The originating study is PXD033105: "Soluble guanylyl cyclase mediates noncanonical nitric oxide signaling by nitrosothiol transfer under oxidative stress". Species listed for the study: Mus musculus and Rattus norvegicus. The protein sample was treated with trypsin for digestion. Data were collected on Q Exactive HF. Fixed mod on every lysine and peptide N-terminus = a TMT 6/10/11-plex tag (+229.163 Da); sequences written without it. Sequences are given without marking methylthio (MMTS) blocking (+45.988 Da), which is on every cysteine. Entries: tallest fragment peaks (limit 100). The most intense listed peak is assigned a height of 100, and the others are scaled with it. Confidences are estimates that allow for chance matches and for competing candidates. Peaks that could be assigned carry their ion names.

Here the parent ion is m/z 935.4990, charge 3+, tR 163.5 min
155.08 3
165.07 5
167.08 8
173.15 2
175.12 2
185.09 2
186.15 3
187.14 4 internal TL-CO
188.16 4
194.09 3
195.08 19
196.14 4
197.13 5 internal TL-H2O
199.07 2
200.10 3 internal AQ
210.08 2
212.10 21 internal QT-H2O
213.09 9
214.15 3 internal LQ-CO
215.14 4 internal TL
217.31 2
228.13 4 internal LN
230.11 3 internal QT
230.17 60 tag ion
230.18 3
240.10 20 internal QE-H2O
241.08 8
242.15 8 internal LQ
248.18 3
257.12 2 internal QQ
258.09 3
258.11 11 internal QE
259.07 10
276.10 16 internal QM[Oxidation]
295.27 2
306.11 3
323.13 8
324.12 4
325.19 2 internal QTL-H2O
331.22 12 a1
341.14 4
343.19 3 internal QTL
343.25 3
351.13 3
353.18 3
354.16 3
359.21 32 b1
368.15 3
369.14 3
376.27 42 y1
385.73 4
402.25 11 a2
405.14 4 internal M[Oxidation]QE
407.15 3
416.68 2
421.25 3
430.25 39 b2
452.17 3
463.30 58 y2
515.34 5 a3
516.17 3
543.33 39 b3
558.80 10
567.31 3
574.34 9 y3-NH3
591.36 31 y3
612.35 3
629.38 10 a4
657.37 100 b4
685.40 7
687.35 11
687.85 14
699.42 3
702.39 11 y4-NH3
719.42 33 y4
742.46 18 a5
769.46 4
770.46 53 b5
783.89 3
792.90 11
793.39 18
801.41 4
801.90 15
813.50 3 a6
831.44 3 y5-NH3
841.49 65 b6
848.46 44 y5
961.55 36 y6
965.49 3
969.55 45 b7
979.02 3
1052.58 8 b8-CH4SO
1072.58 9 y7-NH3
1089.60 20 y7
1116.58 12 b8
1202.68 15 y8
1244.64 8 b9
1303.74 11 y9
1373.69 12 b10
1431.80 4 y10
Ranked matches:
1) EALNLAQM[Oxidation]QEQTLQLEQQSK (0.99)
Monoisotopic mass: 2803.4792 Da
Precursor error: -1.4 ppm
Bonds covered: 19 of 19
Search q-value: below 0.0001
Protein: ATPase family AAA domain-containing protein 3A (Atad3a, Q3KRE0)
Organism: Rattus norvegicus
Residues whose order the peaks leave open: none